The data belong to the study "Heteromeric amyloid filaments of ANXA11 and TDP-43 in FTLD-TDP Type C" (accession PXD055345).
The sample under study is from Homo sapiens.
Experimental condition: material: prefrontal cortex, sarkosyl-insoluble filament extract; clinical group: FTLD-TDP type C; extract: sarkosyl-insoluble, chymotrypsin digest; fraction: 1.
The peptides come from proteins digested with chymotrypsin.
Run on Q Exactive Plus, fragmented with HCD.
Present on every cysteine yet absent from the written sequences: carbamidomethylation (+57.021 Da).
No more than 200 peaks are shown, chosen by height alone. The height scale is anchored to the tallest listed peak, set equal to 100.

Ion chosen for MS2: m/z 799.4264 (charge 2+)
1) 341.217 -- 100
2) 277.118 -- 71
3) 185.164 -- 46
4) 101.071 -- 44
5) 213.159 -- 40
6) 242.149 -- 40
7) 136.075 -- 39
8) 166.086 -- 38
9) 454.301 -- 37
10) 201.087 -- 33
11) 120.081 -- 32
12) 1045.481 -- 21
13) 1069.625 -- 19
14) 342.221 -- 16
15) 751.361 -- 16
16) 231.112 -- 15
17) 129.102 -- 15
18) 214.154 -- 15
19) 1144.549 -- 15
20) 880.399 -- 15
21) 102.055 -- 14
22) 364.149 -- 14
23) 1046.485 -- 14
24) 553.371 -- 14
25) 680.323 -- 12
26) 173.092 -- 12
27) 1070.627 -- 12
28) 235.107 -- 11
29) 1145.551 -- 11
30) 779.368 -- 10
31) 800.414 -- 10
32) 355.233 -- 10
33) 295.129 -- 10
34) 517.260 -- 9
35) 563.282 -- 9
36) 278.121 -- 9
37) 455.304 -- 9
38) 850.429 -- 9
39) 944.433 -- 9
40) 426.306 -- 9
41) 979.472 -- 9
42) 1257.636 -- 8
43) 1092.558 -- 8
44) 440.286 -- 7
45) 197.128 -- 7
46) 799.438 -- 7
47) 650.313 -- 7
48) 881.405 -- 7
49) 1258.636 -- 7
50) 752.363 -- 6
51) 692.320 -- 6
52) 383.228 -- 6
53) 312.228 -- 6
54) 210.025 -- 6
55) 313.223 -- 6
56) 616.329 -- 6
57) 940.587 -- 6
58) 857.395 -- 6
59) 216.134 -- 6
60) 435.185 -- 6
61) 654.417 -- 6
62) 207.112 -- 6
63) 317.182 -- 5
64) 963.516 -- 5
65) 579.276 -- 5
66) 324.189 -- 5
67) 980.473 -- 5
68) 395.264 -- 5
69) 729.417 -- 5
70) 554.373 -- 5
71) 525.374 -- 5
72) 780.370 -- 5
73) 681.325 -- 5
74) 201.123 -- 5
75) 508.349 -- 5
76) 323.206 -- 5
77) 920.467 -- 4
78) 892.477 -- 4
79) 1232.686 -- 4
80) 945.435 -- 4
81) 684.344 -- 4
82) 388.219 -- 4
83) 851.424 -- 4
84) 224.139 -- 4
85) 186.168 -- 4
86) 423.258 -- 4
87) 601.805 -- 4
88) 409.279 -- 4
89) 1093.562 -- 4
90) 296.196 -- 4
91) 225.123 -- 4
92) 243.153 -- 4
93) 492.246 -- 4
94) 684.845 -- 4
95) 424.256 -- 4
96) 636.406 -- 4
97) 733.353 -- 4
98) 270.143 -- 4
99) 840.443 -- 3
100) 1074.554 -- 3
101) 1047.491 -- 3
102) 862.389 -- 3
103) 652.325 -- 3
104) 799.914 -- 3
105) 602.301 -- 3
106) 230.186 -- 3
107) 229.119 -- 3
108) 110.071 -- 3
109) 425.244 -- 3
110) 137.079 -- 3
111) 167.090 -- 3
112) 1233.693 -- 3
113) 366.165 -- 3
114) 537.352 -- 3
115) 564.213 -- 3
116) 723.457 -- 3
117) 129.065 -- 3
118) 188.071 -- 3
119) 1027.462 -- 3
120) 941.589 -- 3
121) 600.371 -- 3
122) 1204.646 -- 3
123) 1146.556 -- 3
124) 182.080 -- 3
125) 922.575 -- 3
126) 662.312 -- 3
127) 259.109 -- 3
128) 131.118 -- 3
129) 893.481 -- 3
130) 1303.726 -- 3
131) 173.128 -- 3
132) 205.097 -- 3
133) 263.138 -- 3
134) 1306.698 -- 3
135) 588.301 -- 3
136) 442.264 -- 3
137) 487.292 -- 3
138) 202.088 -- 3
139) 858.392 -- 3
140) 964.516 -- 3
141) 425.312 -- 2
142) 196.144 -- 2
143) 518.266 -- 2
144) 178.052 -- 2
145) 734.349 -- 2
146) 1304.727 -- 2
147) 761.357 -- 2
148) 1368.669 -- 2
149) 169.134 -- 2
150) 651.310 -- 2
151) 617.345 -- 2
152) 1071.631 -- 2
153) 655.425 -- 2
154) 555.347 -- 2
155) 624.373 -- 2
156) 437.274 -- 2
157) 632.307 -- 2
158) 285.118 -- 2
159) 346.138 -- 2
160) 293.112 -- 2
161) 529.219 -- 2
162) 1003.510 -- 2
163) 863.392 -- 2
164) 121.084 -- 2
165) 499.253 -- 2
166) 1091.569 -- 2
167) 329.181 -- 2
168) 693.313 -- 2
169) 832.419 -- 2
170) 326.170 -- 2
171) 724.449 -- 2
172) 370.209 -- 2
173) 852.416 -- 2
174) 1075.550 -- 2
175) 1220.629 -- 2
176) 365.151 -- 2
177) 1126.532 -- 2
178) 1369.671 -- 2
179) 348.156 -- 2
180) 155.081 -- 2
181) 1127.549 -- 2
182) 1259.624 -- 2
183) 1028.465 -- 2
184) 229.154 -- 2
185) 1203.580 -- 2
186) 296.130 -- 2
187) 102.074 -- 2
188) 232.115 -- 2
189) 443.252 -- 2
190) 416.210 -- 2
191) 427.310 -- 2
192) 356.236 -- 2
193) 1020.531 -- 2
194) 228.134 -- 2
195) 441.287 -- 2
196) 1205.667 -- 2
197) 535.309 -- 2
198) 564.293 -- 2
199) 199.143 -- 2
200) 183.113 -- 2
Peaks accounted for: 166.086 (y1) | 295.129 (y2) | 366.165 (y3) | 857.395 (y7) | 944.433 (y8) | 1045.481 (y9) | 1144.549 (y10) | 1257.636 (y11) | 213.159 (b2) | 341.217 (b3) | 454.301 (b4) | 553.371 (b5) | 654.417 (b6) | 940.587 (b9) | 1069.625 (b10) | 535.309 (b10++) | 1232.686 (b11) | 1303.726 (b12) | 277.118 (y2-H2O) | 348.156 (y3-H2O) | 1027.462 (y9-H2O) | 1126.532 (y10-H2O) | 1368.669 (y12-NH3) | 684.344 (y12-H2O++) | 323.206 (b3-H2O) | 324.189 (b3-NH3) | 437.274 (b4-NH3) | 636.406 (b6-H2O) | 922.575 (b9-H2O) | 185.164 (a2) | 313.223 (a3) | 426.306 (a4) | 525.374 (a5) | 173.092 (internal AE-CO) | 173.128 (internal VT-CO) | 183.113 (internal VT-H2O) | 201.087 (internal AE) | 201.123 (internal VT) | 207.112 (internal YA-CO) | 214.154 (internal LQ-CO) | 216.134 (internal SK) | 235.107 (internal YA) | 242.149 (internal LQ) | 293.112 (internal EY) | 317.182 (internal TSK) | 329.181 (internal KAE) | 346.138 (internal AEY-H2O) | 355.233 (internal LQL) | 364.149 (internal AEY) | 388.219 (internal TSKA) | 416.210 (internal SKAE) | 435.185 (internal AEYA) | 442.264 (internal QLVT) | 492.246 (internal KAEY) | 101.071 (imm(Q)) | 102.055 (imm(E)) | 120.081 (imm(F)) | 136.075 (imm(Y)) | 102.074 (imm(Q) 13C) | 121.084 (imm(F) 13C) | 137.079 (imm(Y) 13C) | 167.090 (y1 13C) | 186.168 (a2 13C) | 202.088 (internal AE 13C) | 243.153 (internal LQ 13C) | 278.121 (y2-H2O 13C) | 296.130 (y2 13C) | 342.221 (b3 13C) | 356.236 (internal LQL 13C) | 365.151 (internal AEY 13C) | 427.310 (a4 13C) | 455.304 (b4 13C) | 554.373 (b5 13C) | 655.425 (b6 13C) | 684.845 (y12-H2O++ 13C) | 858.392 (y7 13C) | 941.589 (b9 13C) | 945.435 (y8 13C) | 1028.465 (y9-H2O 13C) | 1046.485 (y9 13C) | 1047.491 (y9 13C2) | 1070.627 (b10 13C) | 1071.631 (b10 13C2) | 1145.551 (y10 13C) | 1146.556 (y10 13C2) | 1233.693 (b11 13C) | 1258.636 (y11 13C) | 1304.727 (b12 13C) | 1369.671 (y12-NH3 13C)
Top candidate: VLQLVTSKAEYAEF
ID confidence: firm
Modifications: none; Chemical formula: C74H116N16O23; Explained intensity: 68%; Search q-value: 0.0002; Protein's organism: Homo sapiens; Measured neutral mass: 1596.838 Da; Order not shown by the fragments: V1-L2, K8-A9